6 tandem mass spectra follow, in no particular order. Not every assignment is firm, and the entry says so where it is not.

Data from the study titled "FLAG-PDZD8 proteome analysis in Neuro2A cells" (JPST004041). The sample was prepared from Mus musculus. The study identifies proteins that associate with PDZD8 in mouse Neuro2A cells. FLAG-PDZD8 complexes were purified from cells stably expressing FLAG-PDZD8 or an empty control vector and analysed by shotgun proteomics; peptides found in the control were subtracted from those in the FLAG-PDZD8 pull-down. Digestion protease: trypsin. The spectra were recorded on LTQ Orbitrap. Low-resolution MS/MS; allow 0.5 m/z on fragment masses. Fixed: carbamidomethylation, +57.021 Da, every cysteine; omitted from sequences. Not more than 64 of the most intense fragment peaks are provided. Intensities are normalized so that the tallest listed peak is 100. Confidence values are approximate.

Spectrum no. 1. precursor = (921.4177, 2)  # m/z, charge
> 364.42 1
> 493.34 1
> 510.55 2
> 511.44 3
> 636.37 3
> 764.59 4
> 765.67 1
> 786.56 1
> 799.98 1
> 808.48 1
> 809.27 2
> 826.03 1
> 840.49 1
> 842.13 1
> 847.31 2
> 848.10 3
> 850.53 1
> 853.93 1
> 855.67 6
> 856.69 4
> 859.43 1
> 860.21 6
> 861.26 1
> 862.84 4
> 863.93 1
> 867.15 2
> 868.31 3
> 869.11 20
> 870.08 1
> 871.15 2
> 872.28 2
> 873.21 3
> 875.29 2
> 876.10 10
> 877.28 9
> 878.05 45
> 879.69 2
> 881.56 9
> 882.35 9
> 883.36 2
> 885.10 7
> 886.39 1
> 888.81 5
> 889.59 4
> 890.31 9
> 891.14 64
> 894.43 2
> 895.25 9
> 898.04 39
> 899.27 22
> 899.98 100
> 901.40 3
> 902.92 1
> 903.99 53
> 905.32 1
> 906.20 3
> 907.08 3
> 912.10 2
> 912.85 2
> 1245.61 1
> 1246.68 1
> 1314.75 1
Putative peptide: no peptide assigned
Observed mass: 1840.821 Da

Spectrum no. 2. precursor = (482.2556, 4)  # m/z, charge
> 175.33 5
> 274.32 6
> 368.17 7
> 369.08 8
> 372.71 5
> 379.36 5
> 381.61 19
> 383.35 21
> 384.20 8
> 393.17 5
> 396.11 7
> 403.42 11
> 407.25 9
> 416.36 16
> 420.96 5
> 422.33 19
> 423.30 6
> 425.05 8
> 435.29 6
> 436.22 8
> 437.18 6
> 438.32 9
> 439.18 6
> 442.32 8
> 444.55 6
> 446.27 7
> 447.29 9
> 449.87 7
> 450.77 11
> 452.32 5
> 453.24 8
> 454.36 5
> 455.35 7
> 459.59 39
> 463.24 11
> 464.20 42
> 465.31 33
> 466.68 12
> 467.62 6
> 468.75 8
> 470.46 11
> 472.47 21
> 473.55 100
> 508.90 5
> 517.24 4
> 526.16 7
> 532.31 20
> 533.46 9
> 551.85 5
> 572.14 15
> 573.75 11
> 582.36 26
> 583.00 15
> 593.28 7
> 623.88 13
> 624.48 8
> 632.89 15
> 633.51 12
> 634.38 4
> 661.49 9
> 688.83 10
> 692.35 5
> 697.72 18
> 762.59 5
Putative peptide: no peptide assigned
Observed mass: 1924.993 Da

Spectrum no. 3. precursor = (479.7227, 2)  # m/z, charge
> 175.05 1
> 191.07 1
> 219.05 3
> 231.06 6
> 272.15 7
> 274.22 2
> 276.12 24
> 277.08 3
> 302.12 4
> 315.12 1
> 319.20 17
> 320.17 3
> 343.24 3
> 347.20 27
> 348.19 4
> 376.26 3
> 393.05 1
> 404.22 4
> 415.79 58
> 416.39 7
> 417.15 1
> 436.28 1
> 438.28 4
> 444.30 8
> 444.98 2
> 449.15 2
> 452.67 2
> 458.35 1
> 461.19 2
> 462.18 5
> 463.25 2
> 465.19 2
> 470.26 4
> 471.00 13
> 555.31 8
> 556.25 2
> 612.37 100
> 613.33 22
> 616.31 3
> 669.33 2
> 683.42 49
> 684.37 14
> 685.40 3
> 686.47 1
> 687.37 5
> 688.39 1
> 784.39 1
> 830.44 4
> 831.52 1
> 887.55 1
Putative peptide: not identified
Observed mass: 957.431 Da

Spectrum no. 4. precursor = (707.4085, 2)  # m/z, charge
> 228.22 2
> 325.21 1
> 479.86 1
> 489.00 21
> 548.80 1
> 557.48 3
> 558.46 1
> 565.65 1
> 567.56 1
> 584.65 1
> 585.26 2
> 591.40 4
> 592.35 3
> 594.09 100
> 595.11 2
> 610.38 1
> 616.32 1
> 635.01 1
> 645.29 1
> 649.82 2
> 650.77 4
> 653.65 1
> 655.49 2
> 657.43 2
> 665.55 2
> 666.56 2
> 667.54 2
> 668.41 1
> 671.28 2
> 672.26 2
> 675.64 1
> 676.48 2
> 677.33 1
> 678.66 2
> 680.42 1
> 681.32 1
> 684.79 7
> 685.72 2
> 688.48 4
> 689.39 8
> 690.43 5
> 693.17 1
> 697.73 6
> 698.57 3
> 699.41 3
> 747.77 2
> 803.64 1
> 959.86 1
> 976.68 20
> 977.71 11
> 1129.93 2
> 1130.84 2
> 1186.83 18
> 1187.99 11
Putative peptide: not identified
Observed mass: 1412.802 Da

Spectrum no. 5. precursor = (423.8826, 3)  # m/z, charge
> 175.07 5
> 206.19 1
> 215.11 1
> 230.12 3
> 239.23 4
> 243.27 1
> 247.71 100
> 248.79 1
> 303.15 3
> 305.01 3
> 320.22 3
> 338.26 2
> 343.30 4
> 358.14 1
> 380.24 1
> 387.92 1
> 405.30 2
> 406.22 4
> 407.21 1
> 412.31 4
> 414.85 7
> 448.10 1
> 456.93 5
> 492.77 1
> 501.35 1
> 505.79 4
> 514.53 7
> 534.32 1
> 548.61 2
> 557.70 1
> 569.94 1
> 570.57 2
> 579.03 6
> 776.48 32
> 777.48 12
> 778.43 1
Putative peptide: LEDFRDYRR
Estimated probability: 0.90
Mods: none
Formula: C55H84N18O17
Share of listed intensity explained: 74%
Observed mass: 1268.626 Da
Annotated peaks: {"y1": 175.07, "y3^2+": 247.71, "y6^2+": 456.93, "y7^2+": 514.53, "y7^3+": 343.30, "y8^2+": 579.03, "b6": 776.48, "b6 M+1": 777.48}

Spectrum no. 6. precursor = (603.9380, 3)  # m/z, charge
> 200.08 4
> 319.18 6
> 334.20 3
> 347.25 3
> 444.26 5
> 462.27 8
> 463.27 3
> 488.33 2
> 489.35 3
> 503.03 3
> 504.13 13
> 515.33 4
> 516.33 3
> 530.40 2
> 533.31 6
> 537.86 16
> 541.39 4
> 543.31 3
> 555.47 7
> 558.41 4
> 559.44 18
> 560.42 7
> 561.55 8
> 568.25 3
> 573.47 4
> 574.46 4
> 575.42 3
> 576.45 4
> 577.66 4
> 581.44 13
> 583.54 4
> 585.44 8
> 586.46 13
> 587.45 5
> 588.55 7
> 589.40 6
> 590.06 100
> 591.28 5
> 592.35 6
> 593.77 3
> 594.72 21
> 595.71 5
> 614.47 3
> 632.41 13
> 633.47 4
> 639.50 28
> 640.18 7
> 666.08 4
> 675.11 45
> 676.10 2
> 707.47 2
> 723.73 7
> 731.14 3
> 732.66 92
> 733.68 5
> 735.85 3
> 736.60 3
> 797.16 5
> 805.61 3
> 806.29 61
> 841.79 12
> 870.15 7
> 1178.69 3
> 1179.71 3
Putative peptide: unknown
Observed mass: 1808.792 Da